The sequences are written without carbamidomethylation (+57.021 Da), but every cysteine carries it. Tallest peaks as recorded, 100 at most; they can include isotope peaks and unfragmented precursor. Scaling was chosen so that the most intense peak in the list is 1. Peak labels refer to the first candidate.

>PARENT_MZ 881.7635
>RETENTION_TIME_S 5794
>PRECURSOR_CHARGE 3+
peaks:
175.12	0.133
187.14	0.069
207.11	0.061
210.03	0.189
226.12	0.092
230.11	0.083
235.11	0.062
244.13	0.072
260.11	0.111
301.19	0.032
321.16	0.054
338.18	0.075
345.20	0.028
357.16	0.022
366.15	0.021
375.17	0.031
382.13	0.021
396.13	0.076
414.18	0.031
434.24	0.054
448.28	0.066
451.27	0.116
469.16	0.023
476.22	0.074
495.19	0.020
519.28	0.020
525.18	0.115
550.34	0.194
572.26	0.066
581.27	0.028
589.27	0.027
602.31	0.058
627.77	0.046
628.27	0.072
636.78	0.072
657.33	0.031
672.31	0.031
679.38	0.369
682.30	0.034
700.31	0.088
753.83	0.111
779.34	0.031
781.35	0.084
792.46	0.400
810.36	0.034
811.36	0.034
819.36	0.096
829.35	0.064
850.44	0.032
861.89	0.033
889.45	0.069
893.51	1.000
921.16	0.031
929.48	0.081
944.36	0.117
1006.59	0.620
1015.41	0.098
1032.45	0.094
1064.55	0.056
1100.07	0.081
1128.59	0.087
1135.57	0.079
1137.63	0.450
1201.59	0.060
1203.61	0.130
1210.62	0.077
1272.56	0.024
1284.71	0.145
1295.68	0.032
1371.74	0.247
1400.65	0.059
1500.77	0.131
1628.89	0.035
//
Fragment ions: 175.12 y1 +R | 338.18 y2 +Y | 451.27 y3 +L | 550.34 y4 +V | 679.38 y5 +E | 792.46 y6 +I | 893.51 y7 +T | 1006.59 y8 +L | 1137.63 y9 +M | 1284.71 y10 +F | 1371.74 y11 +S | 1500.77 y12 +E | 1628.89 y13 +K | 375.17 b3 +MDK | 476.22 b4 +T | 700.31 b6 +SH | 829.35 b7 +E | 944.36 b8 +D | 1015.41 b9 +A | 572.26 b10^2 +K | 1272.56 b11 +E | 636.78 b11^2 | 753.83 b13^2 +SF | 819.36 b14^2 +M | 321.16 y2-NH3 | 434.24 y3-NH3 | 357.16 b3-H2O | 682.30 b6-H2O | 627.77 b11-H2O^2 | 628.27 b11-NH3^2 | 207.11 int SF-CO | 235.11 int SF | 244.13 int DK | 382.13 int HED
Possible sequences:
1) MDKTSHEDAKESFMLTIEVLYR (0.99)
Elemental formula: C115H183N29O38S2
Monoisotopic mass: 2642.2720 Da
Share of listed intensity explained: 69%
Bonds covered: 18 of 21
Observed mass: 2642.269 Da
Residues the ladder does not order: M1-K3, S5-H6

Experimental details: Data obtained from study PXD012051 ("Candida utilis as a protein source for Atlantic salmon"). The sample was prepared from Salmo salar. Conditions of this sample: material: blood plasma. Proteolytic enzyme: trypsin. Mass spectrometer: Q Exactive.